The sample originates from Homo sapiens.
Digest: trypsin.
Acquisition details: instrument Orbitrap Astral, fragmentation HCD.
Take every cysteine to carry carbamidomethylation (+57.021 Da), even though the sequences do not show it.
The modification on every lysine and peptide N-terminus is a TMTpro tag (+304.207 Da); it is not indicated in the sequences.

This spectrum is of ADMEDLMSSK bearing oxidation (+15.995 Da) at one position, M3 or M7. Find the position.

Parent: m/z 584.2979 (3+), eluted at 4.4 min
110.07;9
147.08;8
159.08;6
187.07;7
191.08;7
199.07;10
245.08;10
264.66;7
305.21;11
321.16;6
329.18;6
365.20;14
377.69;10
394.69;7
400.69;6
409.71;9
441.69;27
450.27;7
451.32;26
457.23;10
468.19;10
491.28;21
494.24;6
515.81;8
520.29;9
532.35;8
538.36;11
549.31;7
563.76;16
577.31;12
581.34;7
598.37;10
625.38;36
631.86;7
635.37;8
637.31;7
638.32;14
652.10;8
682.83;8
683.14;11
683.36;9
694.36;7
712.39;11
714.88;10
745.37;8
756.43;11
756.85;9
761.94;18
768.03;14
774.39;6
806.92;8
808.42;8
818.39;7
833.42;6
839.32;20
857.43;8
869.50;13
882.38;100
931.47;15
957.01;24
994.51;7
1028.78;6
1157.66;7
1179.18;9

It is M3, and not M7, that fits b3 at 638.32, y5 at 869.50 and b5 at 882.38. The site is M3, that is, ADM(+15.99)EDLMSSK.

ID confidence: 0.99
Matched peaks:
305.21  intact tag
451.32  y1
491.28  b2
538.36  y2
625.38  y3
638.32  b3
756.43  y4
818.39  b5-CH4SO
869.50  y5
882.38  b5
931.47  b6-CH4SO